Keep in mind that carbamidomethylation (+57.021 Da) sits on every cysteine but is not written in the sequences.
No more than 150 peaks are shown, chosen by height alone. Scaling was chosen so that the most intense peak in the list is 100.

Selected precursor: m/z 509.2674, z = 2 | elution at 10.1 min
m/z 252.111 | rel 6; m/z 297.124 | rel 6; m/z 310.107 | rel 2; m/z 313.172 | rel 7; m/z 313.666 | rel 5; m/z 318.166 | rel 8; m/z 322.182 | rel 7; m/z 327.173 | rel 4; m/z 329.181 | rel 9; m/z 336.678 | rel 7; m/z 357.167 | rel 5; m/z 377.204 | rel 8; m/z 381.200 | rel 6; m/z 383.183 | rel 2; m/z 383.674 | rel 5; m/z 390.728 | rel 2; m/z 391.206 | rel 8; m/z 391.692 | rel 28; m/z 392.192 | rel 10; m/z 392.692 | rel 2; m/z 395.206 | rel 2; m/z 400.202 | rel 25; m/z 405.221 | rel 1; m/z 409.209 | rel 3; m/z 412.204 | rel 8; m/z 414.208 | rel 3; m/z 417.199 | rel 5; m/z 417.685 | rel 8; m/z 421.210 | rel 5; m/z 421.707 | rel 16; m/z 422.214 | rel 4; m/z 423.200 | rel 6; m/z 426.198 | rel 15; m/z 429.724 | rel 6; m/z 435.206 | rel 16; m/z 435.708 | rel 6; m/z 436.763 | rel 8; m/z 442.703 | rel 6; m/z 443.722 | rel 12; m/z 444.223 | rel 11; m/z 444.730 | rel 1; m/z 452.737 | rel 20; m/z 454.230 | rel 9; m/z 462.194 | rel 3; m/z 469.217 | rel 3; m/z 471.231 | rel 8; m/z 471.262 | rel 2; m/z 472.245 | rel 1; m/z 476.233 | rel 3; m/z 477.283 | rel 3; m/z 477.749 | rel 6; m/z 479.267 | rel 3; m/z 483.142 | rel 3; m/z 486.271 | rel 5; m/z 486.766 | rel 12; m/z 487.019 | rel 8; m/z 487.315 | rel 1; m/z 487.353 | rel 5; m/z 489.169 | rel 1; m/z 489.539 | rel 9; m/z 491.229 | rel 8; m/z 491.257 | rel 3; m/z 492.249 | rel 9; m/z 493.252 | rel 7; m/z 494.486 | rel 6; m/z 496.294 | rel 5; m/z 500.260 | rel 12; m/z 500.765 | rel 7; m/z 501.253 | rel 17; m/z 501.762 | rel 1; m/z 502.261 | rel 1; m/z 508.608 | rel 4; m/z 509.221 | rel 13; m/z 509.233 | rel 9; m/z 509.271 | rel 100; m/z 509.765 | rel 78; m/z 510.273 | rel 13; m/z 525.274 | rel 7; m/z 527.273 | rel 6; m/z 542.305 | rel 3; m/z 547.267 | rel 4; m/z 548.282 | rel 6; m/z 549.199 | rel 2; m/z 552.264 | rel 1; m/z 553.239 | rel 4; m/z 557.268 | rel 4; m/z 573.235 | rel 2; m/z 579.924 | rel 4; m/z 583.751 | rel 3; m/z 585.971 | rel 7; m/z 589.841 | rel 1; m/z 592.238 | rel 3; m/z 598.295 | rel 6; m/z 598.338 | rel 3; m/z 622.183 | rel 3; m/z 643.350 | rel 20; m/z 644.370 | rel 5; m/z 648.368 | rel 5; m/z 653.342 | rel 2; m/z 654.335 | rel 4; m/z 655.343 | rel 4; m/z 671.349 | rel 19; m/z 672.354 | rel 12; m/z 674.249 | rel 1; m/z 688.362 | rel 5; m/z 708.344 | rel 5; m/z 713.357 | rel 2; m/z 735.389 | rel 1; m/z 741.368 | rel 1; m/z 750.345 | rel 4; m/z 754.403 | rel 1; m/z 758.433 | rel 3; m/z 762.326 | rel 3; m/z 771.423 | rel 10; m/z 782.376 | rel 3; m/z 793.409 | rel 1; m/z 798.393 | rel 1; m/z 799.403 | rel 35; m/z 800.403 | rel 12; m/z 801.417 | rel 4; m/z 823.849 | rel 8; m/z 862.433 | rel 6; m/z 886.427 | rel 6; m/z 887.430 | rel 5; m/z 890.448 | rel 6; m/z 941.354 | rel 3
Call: KRQEEQSI
Estimated confidence: highly likely
Calculated monoisotopic mass: 1016.5251 Da | Intensity explained: 39% | Cleavages seen: 4 of 7 | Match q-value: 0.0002 | Residues whose order the peaks leave open: K1-E4
Peaks accounted for: 509.27: parent 2+, 799.40: b6, 391.69: b6-NH3 2+, 400.20: b6 2+, 643.35: a5, 671.35: b5, 435.21: b7-NH3 2+, 672.35: b5 isotope, 500.26: parent-H2O 2+, 443.72: b7 2+, 800.40: b6 isotope, 444.22: b7 2+ isotope, 392.19: b6-NH3 2+ isotope, 329.18: y3-H2O, 391.21: b6-H2O 2+, 500.77: parent-H2O 2+ isotope, 525.27: b4-NH3, 886.43: b7, 435.71: b7-NH3 2+ isotope, 887.43: b7 isotope, 327.17: b5-H2O 2+, 414.21: RQE internal, 542.31: b4, 782.38: b6-NH3, 476.23: y4, 653.34: b5-H2O, 392.69: b6-NH3 2+ 2nd isotope

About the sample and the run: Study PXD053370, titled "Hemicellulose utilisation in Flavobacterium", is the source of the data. This sample is of Flavobacterium sp. F52 origin. Conditions of this sample: strain: DSM2064 (UW101); material: whole cells; medium: minimal A medium with glucose. The digesting enzyme was trypsin. MS/MS acquired on Orbitrap Fusion.